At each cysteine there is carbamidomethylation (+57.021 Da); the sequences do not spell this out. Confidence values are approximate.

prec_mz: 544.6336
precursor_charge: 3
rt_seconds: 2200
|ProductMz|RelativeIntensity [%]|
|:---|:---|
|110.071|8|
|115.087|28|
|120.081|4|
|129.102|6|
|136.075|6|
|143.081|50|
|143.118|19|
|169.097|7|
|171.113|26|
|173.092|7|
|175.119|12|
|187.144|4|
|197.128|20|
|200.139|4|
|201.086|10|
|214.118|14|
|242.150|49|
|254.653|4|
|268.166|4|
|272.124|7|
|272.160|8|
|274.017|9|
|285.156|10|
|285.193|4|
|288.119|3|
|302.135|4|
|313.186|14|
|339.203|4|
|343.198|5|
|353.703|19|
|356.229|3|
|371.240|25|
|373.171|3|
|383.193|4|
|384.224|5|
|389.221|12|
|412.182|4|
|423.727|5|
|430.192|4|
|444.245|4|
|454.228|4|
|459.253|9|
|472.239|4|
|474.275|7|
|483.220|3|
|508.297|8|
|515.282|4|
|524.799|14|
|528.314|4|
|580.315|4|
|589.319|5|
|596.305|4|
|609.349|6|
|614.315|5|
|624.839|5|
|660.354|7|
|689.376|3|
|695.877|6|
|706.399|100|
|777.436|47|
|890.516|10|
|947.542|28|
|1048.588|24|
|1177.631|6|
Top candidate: AAVAAAETGLAPTHPVR
P(correct): 99%
Theoretical neutral mass: 1630.8791 Da
Precursor error: -0.1 ppm
Explained intensity: 86%
Bonds covered: 14 of 16
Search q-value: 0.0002
Precursor neutral mass: 1630.879 Da
Stretches of unproven order: P15-V16
Ions assigned: 706.40 = y_6; 143.08 = b_2; 242.15 = b_3; 777.44 = y_7; 947.54 = y_9; 115.09 = a_2; 171.11 = int(AV); 371.24 = y_3; 1048.59 = y_10; 197.13 = int(PV); 353.70 = y_6²⁺; 143.12 = int(AV-CO); 313.19 = b_4; 524.80 = y_10²⁺; 214.12 = int(AAA); 175.12 = y_1; 389.22 = y_7²⁺; 201.09 = int(AE); 890.52 = y_8; 110.07 = Imm-H; 508.30 = y_4; 272.16 = int(TGL); 474.28 = y_9²⁺; 169.10 = int(AP); 173.09 = int(AE-CO); 272.12 = int(AAE); 660.35 = y_13²⁺; 695.88 = y_14²⁺; 609.35 = y_5; 1177.63 = y_11; 384.22 = b_5; 624.84 = y_12²⁺; 343.20 = int(TGLA); 589.32 = y_11²⁺; 580.32 = y_11-H2O²⁺; 339.20 = int(GLAP); 285.19 = a_4; 254.65 = y_4²⁺; 302.14 = int(AET); 288.12 = int(ETG); 373.17 = int(AAET); 689.38 = y_6-NH3; 356.23 = a_5

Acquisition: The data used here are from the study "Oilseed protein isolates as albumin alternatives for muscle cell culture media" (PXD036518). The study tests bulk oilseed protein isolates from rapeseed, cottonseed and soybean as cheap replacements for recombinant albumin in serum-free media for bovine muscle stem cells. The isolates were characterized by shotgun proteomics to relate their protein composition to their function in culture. Conditions of this sample: organism: Brassica napus; material: rapeseed protein isolate; extract: alkaline extraction, acid precipitation, soluble at pH 7.2, ultrafiltration 3 kDa. The digestion used trypsin. Spectra were acquired by HCD fragmentation; the instrument was Orbitrap Exploris 480.